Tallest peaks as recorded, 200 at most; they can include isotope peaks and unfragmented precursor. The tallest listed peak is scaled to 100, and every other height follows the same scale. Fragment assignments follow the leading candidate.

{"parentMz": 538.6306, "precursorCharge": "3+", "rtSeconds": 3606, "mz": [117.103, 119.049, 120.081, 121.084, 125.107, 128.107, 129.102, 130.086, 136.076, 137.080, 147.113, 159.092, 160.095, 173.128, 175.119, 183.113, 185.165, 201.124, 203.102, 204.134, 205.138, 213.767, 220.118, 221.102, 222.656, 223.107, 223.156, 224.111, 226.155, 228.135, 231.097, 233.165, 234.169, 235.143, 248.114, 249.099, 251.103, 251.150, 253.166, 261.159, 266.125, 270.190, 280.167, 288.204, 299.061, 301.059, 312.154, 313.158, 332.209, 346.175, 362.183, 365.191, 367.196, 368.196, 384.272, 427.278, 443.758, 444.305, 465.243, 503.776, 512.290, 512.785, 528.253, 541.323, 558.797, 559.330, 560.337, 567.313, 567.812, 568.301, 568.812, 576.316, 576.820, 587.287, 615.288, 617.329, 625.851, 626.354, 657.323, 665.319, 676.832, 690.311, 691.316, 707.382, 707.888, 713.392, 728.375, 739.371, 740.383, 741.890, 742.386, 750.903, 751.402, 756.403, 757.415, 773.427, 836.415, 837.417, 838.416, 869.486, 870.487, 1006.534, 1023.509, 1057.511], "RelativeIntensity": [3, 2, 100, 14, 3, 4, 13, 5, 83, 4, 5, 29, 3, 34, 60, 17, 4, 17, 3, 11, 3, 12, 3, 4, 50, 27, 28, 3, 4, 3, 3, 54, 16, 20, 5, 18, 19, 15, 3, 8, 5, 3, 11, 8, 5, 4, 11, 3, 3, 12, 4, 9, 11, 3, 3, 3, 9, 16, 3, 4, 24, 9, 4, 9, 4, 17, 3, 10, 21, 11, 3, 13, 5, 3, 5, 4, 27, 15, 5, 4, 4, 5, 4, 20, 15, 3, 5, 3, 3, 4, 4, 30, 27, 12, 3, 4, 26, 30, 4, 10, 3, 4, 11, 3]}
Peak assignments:
175.119	y1 +R
444.305	y3 +LR
222.656	y3++
559.330	y4 +D
280.167	y4++
773.427	y6 +VD
443.758	y7++ +I
512.290	y8++ +H
576.316	y9++ +Q
625.851	y10++ +V
707.382	y11++ +Y
750.903	y12++ +S
201.124	b2 +LS
728.375	b6
427.278	y3-NH3
541.323	y4-H2O
756.403	y6-NH3
869.486	y7-NH3
1006.534	y8-NH3
503.776	y8-NH3++
567.313	y9-H2O++
567.812	y9-NH3++
741.890	y12-H2O++
742.386	y12-NH3++
183.113	b2-H2O
346.175	b3-H2O
173.128	a2
223.107	int SY-CO
223.156	int HI-CO
228.135	int VQ
251.103	int SY
251.150	int HI
266.125	int QH
270.190	int LR
365.191	int VQH
465.243	int HIVD
528.253	int YVQH
136.076	Y immonium
137.080	Y immonium isotope
224.111	int SY-CO isotope
560.337	y4 isotope
576.820	y9++ isotope
626.354	y10++ isotope
707.888	y11++ isotope
751.402	y12++ isotope
870.487	y7-NH3 isotope
Sequences that fit:
- LSYVQHIVDDLRR - secure
PTMs: none
Chemical formula: C71H116N22O21
Share of listed intensity explained: 57%
Source protein: Fibrinogen C-terminal domain-containing protein (DPMN_055730, A0A9D4CR96)
Precursor neutral mass: 1612.870 Da
Residues the ladder does not order: V8-D9, L11-R12

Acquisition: Sample organism: Dreissena polymorpha. Protease used: trypsin. The peptides were measured on Q Exactive HF.